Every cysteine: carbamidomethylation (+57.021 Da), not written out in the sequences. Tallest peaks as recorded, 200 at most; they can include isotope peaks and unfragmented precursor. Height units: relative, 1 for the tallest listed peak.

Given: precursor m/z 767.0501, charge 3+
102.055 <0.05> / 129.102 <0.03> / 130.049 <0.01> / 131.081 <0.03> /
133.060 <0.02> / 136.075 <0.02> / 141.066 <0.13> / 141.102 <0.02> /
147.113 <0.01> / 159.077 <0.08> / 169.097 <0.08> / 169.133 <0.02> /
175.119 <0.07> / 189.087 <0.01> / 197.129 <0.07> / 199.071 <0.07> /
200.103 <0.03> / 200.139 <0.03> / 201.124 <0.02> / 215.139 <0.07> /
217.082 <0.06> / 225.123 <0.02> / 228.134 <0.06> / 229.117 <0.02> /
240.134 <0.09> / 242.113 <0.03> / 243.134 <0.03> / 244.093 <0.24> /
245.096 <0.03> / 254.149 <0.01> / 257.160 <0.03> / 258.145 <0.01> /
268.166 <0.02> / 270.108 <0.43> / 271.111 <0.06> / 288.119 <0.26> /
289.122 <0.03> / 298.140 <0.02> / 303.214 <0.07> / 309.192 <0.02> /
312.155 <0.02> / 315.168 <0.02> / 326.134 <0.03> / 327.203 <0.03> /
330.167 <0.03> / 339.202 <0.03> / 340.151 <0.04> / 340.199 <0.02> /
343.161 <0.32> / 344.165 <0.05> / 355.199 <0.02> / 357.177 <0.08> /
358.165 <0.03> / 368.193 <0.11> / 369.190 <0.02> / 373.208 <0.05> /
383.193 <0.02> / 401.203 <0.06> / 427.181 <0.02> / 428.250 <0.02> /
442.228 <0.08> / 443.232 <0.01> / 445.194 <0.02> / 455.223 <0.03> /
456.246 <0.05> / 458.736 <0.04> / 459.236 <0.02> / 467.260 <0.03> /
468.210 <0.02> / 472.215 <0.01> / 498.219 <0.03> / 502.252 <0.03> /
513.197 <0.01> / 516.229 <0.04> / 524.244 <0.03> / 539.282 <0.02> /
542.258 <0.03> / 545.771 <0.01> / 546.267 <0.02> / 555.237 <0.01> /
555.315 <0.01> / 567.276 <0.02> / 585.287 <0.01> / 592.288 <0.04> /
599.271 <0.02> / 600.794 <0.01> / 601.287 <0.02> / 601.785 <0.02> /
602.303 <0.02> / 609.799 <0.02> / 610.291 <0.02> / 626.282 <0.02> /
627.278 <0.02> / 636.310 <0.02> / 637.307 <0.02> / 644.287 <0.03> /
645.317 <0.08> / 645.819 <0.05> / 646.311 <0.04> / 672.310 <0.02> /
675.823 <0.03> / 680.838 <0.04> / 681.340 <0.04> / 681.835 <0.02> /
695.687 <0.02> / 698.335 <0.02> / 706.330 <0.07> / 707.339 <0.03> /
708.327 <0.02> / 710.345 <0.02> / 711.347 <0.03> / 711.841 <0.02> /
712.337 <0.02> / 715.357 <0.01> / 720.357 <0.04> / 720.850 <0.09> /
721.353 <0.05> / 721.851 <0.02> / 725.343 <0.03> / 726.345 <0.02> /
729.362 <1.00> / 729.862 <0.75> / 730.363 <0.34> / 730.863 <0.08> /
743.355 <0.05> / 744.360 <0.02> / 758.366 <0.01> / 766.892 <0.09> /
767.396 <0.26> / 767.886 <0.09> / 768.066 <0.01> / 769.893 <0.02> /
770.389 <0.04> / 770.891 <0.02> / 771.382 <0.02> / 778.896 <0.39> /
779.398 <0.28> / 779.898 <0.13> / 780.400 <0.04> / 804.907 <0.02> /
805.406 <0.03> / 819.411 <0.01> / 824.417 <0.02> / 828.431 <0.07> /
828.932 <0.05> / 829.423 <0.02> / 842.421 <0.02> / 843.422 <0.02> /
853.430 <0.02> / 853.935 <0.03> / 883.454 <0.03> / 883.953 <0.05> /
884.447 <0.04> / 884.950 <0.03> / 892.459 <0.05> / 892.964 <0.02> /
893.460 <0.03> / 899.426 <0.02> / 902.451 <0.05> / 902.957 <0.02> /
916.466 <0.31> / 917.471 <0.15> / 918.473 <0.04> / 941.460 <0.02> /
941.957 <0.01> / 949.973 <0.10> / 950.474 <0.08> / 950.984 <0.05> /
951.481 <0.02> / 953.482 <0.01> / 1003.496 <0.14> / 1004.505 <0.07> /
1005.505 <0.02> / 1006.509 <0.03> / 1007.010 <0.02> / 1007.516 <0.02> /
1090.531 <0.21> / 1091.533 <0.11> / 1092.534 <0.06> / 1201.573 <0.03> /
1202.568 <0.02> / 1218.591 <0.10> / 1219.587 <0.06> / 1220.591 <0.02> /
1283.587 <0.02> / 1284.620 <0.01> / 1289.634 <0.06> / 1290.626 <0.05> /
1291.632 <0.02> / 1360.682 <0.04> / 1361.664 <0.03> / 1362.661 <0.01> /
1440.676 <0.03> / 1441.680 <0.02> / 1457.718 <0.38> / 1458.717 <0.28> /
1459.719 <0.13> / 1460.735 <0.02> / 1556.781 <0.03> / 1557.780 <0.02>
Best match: ASEIDQVVPAAQSSPINCEKR
Reliability: 99%
Could also be: none
Mods: only the fixed ones | Chemical formula: C95H159N29O35S | Neutral mass: 2298.128 Da
Peak identities: 102.055: immonium E; 131.081: a2+; 141.066: b2-H2O+; 141.102: internal-PA-CO; 159.077: b2+; 169.097: internal-PA; 169.133: internal-VP-CO; 175.119: y1+; 189.087: internal-SE-CO; 197.129: internal-VP; 199.071: internal-SE-H2O; 200.103: internal-AQ; 200.139: internal-QV-CO; 201.124: internal-ID-CO; 215.139: internal-EI-CO; 217.082: internal-SE; 225.123: internal-EI-H2O; 228.134: internal-QV; 229.117: internal-ID; 240.134: internal-PAA; 243.134: internal-EI; 244.093: internal-DQ; 245.096: internal-DQ isotope; 258.145: internal-EK; 268.166: internal-VPA; 270.108: b3-H2O+; 271.111: b3-H2O+ isotope; 288.119: b3+; 289.122: b3+ isotope; 303.214: y2+; 312.155: internal-SEI-H2O; 327.203: internal-QVV; 330.167: internal-SEI; 339.202: internal-VPAA; 343.161: internal-DQV; 344.165: internal-DQV isotope; 357.177: internal-IDQ; 368.193: internal-PAAQ; 373.208: a4+; 383.193: b4-H2O+; 401.203: b4+; 442.228: internal-DQVV; 443.232: internal-DQVV isotope; 445.194: internal-SEID; 455.223: internal-PAAQS; 456.246: internal-IDQV; 458.736: y7++; 459.236: y7++ isotope; 498.219: b5-H2O+; 502.252: y8++; 516.229: b5+; 542.258: internal-PAAQSS; 545.771: y9++; 546.267: y9++ isotope; 592.288: y4+; 600.794: y10-H2O++; 601.287: y10-NH3++; 601.785: y10-NH3++ isotope; 609.799: y10++; 626.282: b6-H2O+; 636.310: y11-H2O++; 644.287: b6+; 645.317: y11++; 645.819: y11++ isotope; 680.838: y12++; 681.340: y12++ isotope; 706.330: y5+; 707.339: y5+ isotope; 715.357: a7+; 720.357: y13-H2O++; 720.850: y13-NH3++; 721.353: y13-NH3++ isotope; 721.851: y13-NH3++ 2nd isotope; 725.343: b7-H2O+; 726.345: b7-H2O+ isotope; 729.362: y13++; 729.862: y13++ isotope; 730.363: y13++ 2nd isotope; 730.863: y13++ 3rd isotope; 743.355: b7+; 744.360: b7+ isotope; 769.893: y14-H2O++; 770.389: y14-NH3++; 770.891: y14-NH3++ isotope; 778.896: y14++; 779.398: y14++ isotope; 779.898: y14++ 2nd isotope; 780.400: y14++ 3rd isotope; 819.411: y6+; 824.417: b8-H2O+; 828.431: y15++; 828.932: y15++ isotope; 842.421: b8+; 843.422: b8+ isotope; 883.454: y16-H2O++; 883.953: y16-NH3++; 884.447: y16-NH3++ isotope; 884.950: y16-NH3++ 2nd isotope; 892.459: y16++; 892.964: y16++ isotope; 893.460: y16++ 2nd isotope; 916.466: y7+; 917.471: y7+ isotope; 918.473: y7+ 2nd isotope; 941.460: y17-NH3++; 941.957: y17-NH3++ isotope; 949.973: y17++; 950.474: y17++ isotope; 950.984: y17++ 2nd isotope; 951.481: y17++ 3rd isotope; 1003.496: y8+; 1004.505: y8+ isotope; 1005.505: y8+ 2nd isotope; 1006.509: y18++; 1007.010: y18++ isotope; 1007.516: y18++ 2nd isotope; 1090.531: y9+; 1091.533: y9+ isotope; 1092.534: y9+ 2nd isotope; 1201.573: y10-NH3+; 1202.568: y10-NH3+ isotope; 1218.591: y10+; 1219.587: y10+ isotope; 1220.591: y10+ 2nd isotope; 1289.634: y11+; 1457.718: y13+; 1458.717: y13+ isotope; 1459.719: y13+ 2nd isotope; 1556.781: y14+; 1557.780: y14+ isotope

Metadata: The sample: run type: standard. MS2 fragmentation method: HCD. These are synthetic peptides, not a digest.